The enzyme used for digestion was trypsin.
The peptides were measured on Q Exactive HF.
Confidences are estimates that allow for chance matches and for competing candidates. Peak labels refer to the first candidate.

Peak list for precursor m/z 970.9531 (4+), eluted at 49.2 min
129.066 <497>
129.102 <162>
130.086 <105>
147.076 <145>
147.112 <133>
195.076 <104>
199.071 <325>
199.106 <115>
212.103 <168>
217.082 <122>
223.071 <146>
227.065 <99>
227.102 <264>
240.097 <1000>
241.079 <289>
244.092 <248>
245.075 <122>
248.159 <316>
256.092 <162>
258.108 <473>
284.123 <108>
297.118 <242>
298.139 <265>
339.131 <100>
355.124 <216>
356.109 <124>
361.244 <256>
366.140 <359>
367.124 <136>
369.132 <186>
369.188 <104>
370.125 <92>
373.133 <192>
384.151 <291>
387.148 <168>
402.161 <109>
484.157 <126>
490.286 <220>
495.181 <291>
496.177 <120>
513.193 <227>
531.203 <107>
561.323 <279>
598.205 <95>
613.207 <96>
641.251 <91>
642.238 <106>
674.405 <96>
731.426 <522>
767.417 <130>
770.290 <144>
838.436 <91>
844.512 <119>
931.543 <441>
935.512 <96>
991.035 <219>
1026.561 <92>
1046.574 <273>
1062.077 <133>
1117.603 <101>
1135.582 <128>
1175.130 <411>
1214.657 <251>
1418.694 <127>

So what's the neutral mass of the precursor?
Evaluating 4 × (m/z − 1.00728) gives 3879.783 Da.

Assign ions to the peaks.
147.112 [y1], 248.159 [y2], 361.244 [y3], 490.286 [y4], 561.323 [y5], 674.405 [y6], 731.426 [y7], 844.512 [y8], 931.543 [y9], 1046.574 [y10], 1117.603 [y11], 1214.657 [y12], 991.035 [y19++], 1026.561 [y20++], 1062.077 [y21++], 1175.130 [y23++], 1418.694 [y27++], 258.108 [b2], 402.161 [b4], 531.203 [b5], 129.102 [y1-H2O], 130.086 [y1-NH3], 240.097 [b2-H2O], 241.079 [b2-NH3], 297.118 [b3-H2O], 384.151 [b4-H2O], 513.193 [b5-H2O], 641.251 [b6-H2O], 642.238 [b6-NH3], 770.290 [b7-H2O], 199.071 [SE-H2O internal], 199.106 [PE-CO internal], 212.103 [NP internal], 217.082 [SE internal], 227.065 [DE-H2O internal], 227.102 [PE internal], 244.092 [QD internal], 245.075 [DE internal], 284.123 [PAD internal], 298.139 [PEA internal], 355.124 [EQD-H2O internal], 373.133 [EQD internal], 387.148 [EQE internal]

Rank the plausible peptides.
1. EQGSEQEEQDEQDPEAAPERKAANPADSLGLAELTK (99%)

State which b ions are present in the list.
b2, b4 and b5.

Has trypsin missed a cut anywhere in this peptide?
2: after R20 and K21.